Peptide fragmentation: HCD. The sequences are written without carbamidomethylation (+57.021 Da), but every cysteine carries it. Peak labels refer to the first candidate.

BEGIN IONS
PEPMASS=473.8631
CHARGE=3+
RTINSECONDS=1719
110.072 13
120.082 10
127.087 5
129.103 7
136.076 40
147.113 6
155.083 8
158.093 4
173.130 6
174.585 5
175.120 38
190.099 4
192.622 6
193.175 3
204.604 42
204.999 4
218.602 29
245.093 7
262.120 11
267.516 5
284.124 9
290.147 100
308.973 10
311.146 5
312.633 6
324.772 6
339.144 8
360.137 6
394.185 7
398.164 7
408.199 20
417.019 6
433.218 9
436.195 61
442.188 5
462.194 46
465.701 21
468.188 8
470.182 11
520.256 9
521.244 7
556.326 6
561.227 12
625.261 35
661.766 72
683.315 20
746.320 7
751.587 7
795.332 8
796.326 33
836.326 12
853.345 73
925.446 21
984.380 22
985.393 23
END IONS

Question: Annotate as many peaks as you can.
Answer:
175.120  y1 +R
290.147  y2 +D
462.194  y4 +GD
625.261  y5 +Y
796.326  y7 +GN
853.345  y8 +G
984.380  y9 +M
561.227  y10^2 +H
661.766  y13^2 +GGS
155.083  b2 +PG
436.195  b5 +GSH
218.602  b5^2
284.124  b6^2 +M
312.633  b7^2 +G
795.332  b9 +GN
398.164  b9^2
158.093  y1-NH3
836.326  y8-NH3
127.087  a2
408.199  a5
468.188  parent-NH3^3
339.144  internal GGSH
360.137  internal MGGN
110.072  Imm-H
136.076  Imm-Y

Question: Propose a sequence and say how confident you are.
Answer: PGGSHMGGNYGDDR (near certain)

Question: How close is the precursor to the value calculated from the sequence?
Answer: The theoretical value, m/z 473.8617, yields a relative error of +2.9 ppm.

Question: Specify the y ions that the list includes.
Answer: y1, y2, y4, y5, y7, y8, y9, y10 and y13.